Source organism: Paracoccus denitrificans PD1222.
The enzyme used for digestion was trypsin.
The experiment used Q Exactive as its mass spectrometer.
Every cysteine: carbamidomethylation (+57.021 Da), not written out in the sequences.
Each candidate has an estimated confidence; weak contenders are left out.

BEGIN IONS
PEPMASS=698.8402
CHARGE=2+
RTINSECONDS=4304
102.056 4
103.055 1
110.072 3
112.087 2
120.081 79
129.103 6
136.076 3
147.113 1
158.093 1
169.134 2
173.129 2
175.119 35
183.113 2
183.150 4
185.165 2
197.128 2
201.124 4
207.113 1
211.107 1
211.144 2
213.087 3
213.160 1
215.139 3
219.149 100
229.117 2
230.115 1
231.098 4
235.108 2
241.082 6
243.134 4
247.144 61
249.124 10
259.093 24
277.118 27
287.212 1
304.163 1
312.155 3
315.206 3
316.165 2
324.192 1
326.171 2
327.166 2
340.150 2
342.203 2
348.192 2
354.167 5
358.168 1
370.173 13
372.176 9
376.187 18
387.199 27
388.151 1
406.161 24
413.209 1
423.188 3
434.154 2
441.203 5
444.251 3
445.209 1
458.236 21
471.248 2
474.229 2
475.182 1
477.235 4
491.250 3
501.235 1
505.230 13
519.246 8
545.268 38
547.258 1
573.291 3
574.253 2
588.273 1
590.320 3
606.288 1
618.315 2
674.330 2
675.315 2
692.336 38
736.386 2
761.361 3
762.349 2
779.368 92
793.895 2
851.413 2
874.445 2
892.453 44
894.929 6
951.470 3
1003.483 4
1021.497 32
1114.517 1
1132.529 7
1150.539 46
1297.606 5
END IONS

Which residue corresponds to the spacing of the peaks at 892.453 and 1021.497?
A gap of 129.044 fits glutamate (E), residue mass 129.043.

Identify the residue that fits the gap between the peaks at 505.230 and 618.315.
The difference is 113.085, which corresponds to leucine or isoleucine (L/I), residue mass 113.084.

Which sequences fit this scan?
#1 VFEELSFSAPDR - 99%

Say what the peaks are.
102.056 [Imm-E]; 112.087 [Imm-R-NH3]; 120.081 [Imm-F]; 158.093 [y1-NH3]; 173.129 [int(LS-CO)]; 175.119 [y1]; 183.113 [int(LS-H2O)]; 201.124 [int(LS)]; 207.113 [int(SF-CO)]; 213.087 [int(PD)]; 215.139 [int(EL-CO)]; 219.149 [a2]; 231.098 [int(EE-CO)]; 235.108 [int(SF)]; 241.082 [int(EE-H2O)]; 243.134 [int(EL)]; 247.144 [b2]; 249.124 [int(FE-CO)]; 259.093 [int(EE)]; 277.118 [int(FE)]; 348.192 [a3]; 354.167 [int(EEL-H2O)]; 370.173 [y3-NH3]; 372.176 [int(EEL)]; 376.187 [b3]; 387.199 [y3]; 388.151 [int(FEE-H2O)]; 406.161 [int(FEE)]; 458.236 [y4]; 477.235 [a4]; 505.230 [b4]; 519.246 [int(FEEL)]; 545.268 [y5]; 590.320 [a5]; 618.315 [b5]; 674.330 [y6-H2O]; 675.315 [y6-NH3]; 692.336 [y6]; 761.361 [y7-H2O]; 762.349 [y7-NH3]; 779.368 [y7]; 874.445 [y8-H2O]; 892.453 [y8]; 1003.483 [y9-H2O]; 1021.497 [y9]; 1132.529 [y10-H2O]; 1150.539 [y10]; 1297.606 [y11]

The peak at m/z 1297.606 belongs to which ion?
You are looking at y11 at m/z 1297.606, which corresponds to the last 11 residues (FEELSFSAPDR), charge 1+.

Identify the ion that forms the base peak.
At m/z 219.149: a2, corresponding to the first 2 residues (VF), charge 1+, minus CO.